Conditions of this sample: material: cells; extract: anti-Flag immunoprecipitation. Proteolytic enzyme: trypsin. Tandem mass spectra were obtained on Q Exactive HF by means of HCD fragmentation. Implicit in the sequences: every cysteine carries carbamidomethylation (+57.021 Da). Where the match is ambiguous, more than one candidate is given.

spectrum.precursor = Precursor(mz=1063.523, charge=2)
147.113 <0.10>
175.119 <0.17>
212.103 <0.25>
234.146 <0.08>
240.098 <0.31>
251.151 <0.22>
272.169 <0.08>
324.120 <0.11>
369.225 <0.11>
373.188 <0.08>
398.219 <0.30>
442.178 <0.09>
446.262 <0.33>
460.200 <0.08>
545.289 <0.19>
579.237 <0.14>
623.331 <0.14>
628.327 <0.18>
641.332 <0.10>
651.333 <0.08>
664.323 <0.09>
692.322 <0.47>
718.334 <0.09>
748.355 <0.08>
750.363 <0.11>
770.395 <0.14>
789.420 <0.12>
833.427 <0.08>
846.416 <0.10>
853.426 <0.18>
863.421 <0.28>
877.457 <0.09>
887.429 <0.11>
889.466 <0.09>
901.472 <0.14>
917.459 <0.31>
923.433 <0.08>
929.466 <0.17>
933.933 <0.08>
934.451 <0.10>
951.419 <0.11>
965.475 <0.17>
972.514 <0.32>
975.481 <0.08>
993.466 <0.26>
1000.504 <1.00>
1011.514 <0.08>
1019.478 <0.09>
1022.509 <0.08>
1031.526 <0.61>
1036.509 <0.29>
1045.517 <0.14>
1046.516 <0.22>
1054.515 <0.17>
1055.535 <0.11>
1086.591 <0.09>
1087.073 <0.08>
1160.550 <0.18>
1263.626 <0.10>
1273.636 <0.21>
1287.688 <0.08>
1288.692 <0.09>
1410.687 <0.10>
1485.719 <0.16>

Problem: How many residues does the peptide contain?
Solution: Its length is 18 residues.

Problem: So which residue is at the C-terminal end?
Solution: Lysine (K).

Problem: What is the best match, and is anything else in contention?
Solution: [Acetyl]-AFPHRPDAPELPDFSM[Oxidation]LK
Match probability: 99%

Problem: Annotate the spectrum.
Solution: 147.113 y1; 623.331 y5-H2O; 641.332 y5; 651.333 b5; 789.420 y7-CH4SO; 853.426 y7; 863.421 b7; 933.933 b16++; 934.451 b8; 1031.526 b9; 1054.515 precursor-H2O++; 1160.550 b10; 1263.626 y11; 1273.636 b11; 1485.719 b13

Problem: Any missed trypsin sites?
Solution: The peptide contains none.

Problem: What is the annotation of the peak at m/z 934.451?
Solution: What appears at m/z 934.451 is b8, namely the first 8 residues (AFPHRPDA), charge 1+.

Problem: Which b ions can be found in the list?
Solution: b5, b7, b8, b9, b10, b11, b13 and b16.